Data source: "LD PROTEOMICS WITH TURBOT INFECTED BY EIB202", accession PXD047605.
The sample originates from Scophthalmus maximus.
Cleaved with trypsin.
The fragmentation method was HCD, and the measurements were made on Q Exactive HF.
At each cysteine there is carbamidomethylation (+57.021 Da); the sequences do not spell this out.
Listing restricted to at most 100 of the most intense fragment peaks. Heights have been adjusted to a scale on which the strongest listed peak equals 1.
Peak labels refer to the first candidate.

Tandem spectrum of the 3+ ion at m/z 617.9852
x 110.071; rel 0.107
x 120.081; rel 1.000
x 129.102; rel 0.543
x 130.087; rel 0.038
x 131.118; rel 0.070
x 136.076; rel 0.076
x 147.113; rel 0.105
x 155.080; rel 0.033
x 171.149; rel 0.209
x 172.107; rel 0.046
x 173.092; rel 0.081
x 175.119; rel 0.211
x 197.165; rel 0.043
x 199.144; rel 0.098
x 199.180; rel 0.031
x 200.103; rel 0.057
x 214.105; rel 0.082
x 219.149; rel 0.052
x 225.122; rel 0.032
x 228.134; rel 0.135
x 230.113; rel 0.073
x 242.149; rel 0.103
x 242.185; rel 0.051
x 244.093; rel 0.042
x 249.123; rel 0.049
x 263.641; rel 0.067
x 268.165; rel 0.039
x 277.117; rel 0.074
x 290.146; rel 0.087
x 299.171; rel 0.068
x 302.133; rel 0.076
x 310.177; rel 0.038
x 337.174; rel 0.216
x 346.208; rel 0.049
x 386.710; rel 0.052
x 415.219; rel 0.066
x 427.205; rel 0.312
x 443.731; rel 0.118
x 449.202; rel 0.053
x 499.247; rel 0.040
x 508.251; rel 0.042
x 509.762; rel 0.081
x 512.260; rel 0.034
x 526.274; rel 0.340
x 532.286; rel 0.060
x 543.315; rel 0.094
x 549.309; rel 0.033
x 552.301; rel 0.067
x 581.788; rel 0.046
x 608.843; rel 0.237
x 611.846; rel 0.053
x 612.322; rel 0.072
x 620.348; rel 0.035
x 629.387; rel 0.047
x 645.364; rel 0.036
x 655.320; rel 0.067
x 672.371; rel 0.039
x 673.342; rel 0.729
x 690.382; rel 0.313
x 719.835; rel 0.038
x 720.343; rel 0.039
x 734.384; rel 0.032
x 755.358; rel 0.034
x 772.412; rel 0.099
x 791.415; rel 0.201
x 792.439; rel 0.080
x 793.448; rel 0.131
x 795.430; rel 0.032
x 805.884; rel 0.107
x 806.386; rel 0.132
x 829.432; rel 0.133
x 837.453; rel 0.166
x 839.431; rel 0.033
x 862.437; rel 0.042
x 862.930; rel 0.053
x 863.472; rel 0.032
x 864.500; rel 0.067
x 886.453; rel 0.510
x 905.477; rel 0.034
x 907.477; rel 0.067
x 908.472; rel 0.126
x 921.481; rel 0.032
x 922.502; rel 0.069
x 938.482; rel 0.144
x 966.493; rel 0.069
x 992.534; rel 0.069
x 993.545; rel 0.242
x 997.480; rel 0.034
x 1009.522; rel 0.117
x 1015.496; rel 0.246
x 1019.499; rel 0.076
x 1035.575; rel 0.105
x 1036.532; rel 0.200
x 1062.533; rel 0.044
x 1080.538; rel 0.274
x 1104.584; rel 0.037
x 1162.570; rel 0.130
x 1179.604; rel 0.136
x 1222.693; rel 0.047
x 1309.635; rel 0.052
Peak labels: 175.119 y1; 290.146 y2; 427.205 y3; 214.105 y3++; 526.274 y4; 263.641 y4++; 673.342 y5; 337.174 y5++; 772.412 y6; 386.710 y6++; 829.432 y7; 415.219 y7++; 886.453 y8; 443.731 y8++; 1015.496 y9; 508.251 y9++; 1162.570 y10; 581.788 y10++; 1309.635 y11; 655.320 y11++; 719.835 y12++; 755.358 y13++; 805.884 y14++; 242.185 b2; 543.315 b5; 690.382 b6; 837.453 b7; 966.493 b8; 512.260 b9++; 1080.538 b10; 1179.604 b11; 997.480 y9-H2O; 499.247 y9-H2O++; 672.371 b6-H2O; 1062.533 b10-H2O; 155.080 int TA-H2O; 173.092 int TA; 244.093 int EGG; 249.123 int EF-CO; 277.117 int EF; 302.133 int TAE; 449.202 int TAEF; 110.071 Imm-H; 120.081 Imm-F; 720.343 y12++ iso1; 806.386 y14++ iso1
What it could be:
1. KLTAEFFEGGVFVHDR, probability 0.99
Mods: none
Monoisotopic mass: 1850.9315 Da
Precursor mass error: +1.2 ppm
Matched intensity: 59%
Neutral mass: 1850.934 Da